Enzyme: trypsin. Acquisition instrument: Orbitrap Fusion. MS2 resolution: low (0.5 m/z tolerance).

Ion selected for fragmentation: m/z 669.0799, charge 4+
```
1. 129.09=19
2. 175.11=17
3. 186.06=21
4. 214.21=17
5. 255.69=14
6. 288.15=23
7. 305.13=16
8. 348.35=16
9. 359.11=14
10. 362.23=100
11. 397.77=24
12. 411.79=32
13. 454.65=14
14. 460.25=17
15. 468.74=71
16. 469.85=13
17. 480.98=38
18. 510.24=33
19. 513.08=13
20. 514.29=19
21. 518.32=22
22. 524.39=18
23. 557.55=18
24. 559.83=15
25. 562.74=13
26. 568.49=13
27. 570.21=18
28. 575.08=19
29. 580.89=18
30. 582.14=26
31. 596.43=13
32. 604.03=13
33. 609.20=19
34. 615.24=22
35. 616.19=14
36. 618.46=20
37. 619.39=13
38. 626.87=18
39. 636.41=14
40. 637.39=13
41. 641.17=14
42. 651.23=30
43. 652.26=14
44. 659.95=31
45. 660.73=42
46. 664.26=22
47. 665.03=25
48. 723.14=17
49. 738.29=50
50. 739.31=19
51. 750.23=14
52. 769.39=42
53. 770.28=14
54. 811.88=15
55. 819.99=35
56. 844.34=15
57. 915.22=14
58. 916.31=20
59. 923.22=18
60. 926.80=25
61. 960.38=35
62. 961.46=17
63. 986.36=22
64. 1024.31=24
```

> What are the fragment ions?
175.11 → y1
288.15 → y2
514.29 → y4
615.24 → y5
844.34 → y7
986.36 → y9
626.87 → y11^2+
480.98 → y13^3+
769.39 → y14^2+
819.99 → y15^2+
926.80 → y17^2+
651.23 → y18^3+
510.24 → b4
255.69 → b4^2+
609.20 → b5
305.13 → b5^2+
723.14 → b6
362.23 → b6^2+
411.79 → b7^2+
468.74 → b8^2+
518.32 → b9^2+
129.09 → a1
915.22 → y8 or b17^2+

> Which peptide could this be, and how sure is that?
1. RESHVNVNVTPTSHEAANDTPEIR | 99%